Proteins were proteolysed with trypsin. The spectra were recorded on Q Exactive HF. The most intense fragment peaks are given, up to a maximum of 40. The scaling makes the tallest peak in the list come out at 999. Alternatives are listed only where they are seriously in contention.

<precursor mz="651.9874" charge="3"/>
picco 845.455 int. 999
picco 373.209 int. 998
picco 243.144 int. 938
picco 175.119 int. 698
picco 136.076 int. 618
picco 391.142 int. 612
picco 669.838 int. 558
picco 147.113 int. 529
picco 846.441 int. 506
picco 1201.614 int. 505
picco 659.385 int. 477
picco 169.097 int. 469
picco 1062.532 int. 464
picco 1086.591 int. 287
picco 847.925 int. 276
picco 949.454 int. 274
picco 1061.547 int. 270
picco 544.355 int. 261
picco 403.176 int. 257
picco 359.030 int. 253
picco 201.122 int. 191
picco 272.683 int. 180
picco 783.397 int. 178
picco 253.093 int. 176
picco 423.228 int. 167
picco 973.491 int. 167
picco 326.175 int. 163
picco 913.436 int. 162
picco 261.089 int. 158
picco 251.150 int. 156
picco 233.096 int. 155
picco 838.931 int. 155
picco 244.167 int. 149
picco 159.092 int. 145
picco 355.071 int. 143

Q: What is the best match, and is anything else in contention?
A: GAMENIHDLQGEDLQKR (confident)

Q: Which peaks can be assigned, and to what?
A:
mz,ion
175.119,y1
272.683,y4²⁺
423.228,y7²⁺
544.355,y4
659.385,y5
669.838,y11²⁺
783.397,y13²⁺
838.931,y14-H2O²⁺
845.455,y7
847.925,y14²⁺
913.436,y15²⁺
973.491,y8
1086.591,y9
1201.614,y10

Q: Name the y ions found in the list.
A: y1, y4, y5, y7, y8, y9, y10, y11, y13, y14 and y15.

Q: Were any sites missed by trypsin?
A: The missed-cleavage count is 1, with no cut after K16.

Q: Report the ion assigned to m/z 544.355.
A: The ion y4 gives the peak at m/z 544.355; it corresponds to the last 4 residues (LQKR), charge 1+.

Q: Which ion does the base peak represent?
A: Ion: y7. m/z: 845.455. Corresponds to the last 7 residues (GEDLQKR), charge 1+.